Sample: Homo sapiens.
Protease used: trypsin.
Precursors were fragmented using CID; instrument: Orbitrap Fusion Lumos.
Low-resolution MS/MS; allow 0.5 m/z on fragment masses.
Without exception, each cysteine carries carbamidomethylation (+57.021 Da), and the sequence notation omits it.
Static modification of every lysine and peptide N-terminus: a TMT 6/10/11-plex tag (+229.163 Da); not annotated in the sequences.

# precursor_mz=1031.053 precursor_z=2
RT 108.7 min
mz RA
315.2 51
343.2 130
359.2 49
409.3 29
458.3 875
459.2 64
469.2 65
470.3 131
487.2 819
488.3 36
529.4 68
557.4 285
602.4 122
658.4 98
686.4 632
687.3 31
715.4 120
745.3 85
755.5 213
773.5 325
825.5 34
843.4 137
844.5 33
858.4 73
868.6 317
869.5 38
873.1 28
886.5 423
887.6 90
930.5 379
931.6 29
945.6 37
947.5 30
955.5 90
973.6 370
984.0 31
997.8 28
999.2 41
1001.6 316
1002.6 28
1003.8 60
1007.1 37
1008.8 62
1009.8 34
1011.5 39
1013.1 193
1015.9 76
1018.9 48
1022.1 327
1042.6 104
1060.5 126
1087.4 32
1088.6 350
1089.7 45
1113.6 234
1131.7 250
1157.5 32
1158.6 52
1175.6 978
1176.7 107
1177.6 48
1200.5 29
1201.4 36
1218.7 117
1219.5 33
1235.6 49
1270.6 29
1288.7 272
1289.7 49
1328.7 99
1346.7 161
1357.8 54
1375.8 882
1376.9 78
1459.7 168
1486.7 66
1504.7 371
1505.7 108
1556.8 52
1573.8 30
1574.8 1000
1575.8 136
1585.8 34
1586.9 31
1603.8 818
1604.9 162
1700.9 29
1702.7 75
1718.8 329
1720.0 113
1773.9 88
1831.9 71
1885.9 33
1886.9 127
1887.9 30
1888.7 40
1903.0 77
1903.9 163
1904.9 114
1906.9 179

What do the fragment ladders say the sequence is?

A precursor at m/z 1031.053 with charge 2+ means a neutral mass of 2060.091 Da.

In the y series, reading runs from the C-terminus and begins at water plus a proton (19.018):
y? 359.2: +340.2 = residues left unassigned
y? 487.2: +128.0 = Q
y? 602.4: +115.2 = D
y? 715.4: +113.0 = L/I
y? 843.4: +128.0 = Q
y? 930.5: +87.1 = S
y? 1001.6: +71.1 = A
y? 1088.6: +87.0 = S
y? 1175.6: +87.0 = S
y? 1288.7: +113.1 = L/I
y? 1375.8: +87.1 = S
y? 1504.7: +128.9 = E
y? 1603.8: +99.1 = V
y? 1718.8: +115.0 = D
Gap from the last y ion to MH+: 342.3 = L/I with the terminal +229.16

b series, N-terminal residue first, counted from a proton (1.007):
b1 343.2: +342.2 = L/I with the terminal +229.16
b2 458.3: +115.1 = D
b3 557.4: +99.1 = V
b4 686.4: +129.0 = E
b5 773.5: +87.1 = S
b6 886.5: +113.0 = L/I
b7 973.6: +87.1 = S
b8 1060.5: +86.9 = S
b9 1131.7: +71.2 = A
b10 1218.7: +87.0 = S
b11 1346.7: +128.0 = Q
b12 1459.7: +113.0 = L/I
b13 1574.8: +115.1 = D
b14 1702.7: +127.9 = Q
b15 1773.9: +71.2 = A
b16 1886.9: +113.0 = L/I
Interval from the last b ion to the full peptide (MH+ less H2O): 156.2 = R

Answer: the peptide is IDVESLSSASQLDQALR, with calculated mass 2060.095 Da. These steps cannot tell L from I.

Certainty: 99%
What each peak is:
1574.8 b13
1175.6 y11
1375.8 y13
458.3 b2
487.2 y4
1603.8 y15
686.4 b4
886.5 b6
930.5 y8
1504.7 y14
973.6 b7
1088.6 y10
1718.8 y16
1022.1 precursor-H2O^2
773.5 b5
868.6 b6-H2O
1001.6 y9
557.4 b3
1288.7 y12
1131.7 b9
1113.6 b9-H2O
755.5 b5-H2O
1459.7 b12
1604.9 y15+i
1346.7 b11
843.4 y7
1575.8 b13+i
470.3 y4-NH3
343.2 b1
1886.9 b16
1060.5 b8
602.4 y5
715.4 y6
1218.7 b10
1720.0 y16+i
1505.7 y14+i
1176.7 y11+i
1042.6 b8-H2O
1328.7 b11-H2O
658.4 a4
955.5 b7-H2O
887.6 b6+i
1773.9 b15
1376.9 y13+i
1702.7 b14
858.4 a6
529.4 a3
1486.7 y14-H2O
459.2 b2+i
1357.8 y13-H2O
1158.6 y11-NH3
1556.8 b13-H2O
315.2 a1
1289.7 y12+i
359.2 y3
1089.7 y10+i
945.6 a7
488.3 y4+i
825.5 y7-H2O
1585.8 y15-H2O
844.5 y7+i
1219.5 b10+i
1157.5 y11-H2O
687.3 b4+i
1586.9 y15-H2O+i
1887.9 b16+i
1700.9 y16-H2O
1270.6 y12-H2O
931.6 y8+i
1002.6 y9+i